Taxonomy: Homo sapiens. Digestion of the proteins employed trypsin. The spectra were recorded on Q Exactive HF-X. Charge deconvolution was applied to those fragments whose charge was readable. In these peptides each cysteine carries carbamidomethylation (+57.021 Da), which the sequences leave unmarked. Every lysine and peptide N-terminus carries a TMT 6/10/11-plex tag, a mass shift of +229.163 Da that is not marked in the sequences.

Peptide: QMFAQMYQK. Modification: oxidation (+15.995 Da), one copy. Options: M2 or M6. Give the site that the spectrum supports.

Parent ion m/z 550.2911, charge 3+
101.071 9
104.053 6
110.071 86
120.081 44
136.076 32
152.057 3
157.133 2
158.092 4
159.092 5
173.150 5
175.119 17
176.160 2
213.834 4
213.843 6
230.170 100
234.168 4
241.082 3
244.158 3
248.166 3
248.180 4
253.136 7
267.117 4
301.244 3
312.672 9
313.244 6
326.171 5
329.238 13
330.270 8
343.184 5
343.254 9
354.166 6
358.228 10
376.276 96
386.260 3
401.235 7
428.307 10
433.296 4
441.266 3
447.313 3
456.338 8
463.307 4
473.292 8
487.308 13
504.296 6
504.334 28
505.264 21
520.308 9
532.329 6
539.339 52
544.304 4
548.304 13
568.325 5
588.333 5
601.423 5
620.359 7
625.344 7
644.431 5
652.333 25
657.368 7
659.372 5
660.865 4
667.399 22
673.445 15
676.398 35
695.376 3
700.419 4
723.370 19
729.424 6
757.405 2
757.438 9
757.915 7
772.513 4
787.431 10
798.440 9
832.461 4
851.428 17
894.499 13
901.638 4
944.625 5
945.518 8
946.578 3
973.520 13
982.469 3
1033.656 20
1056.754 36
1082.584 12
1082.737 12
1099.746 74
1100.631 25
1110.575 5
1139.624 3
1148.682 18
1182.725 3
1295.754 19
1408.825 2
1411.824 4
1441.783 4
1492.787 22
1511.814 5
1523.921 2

site: M2 | peptide: QM(ox)FAQMYQK. A modification at M2 accounts for b2 at 505.264, b3 at 652.333 and b4 at 723.370, whereas one at M6 does not.

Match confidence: 99%
Peak assignments: immonium Q at 101.071 | immonium M at 104.053 | immonium F at 120.081 | immonium Y at 136.076 | tag ion at 230.170 | y2-17^2 at 244.158 | b1 at 358.228 | y1 at 376.276 | b2-64 at 441.266 | y2-17 at 487.308 | y2 at 504.334 | b2 at 505.264 | b3-64 at 588.333 | b3 at 652.333 | b4-64 at 659.372 | y3 at 667.399 | a4 at 695.376 | b4 at 723.370 | b5-64 at 787.431 | y4 at 798.440 | b5 at 851.428 | b6 at 982.469